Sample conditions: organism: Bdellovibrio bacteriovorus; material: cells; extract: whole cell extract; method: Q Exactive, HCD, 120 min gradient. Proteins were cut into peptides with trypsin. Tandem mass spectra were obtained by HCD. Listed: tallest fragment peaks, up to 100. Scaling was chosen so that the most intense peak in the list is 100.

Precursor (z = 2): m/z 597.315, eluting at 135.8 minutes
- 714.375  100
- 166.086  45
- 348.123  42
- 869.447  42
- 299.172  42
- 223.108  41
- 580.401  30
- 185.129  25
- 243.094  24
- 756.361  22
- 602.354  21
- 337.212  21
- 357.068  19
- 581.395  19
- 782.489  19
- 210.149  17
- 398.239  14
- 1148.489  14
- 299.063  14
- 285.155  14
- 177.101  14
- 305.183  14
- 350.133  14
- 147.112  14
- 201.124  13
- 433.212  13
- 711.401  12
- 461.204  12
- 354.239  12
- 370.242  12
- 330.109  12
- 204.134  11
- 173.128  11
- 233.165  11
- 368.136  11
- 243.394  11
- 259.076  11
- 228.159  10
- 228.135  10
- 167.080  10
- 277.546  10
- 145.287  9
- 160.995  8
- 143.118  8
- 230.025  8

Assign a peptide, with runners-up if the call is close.
LANVLAEM[Oxidation]IGF (99%)

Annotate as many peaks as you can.
166.086 [y1+], 223.108 [y2+], 185.129 [b2+], 299.172 [b3+], 398.239 [b4+], 711.401 [b7+], 370.242 [a4+], 285.155 [internal ANV], 330.109 [internal AEM[Oxidation]-H2O], 348.123 [internal AEM[Oxidation]], 461.204 [internal LAEM[Oxidation]]

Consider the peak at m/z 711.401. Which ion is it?
m/z 711.401: b7+, the first 7 residues (LANVLAE), charge 1+.

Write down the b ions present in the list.
b2, b3, b4 and b7.

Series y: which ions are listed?
y1 and y2.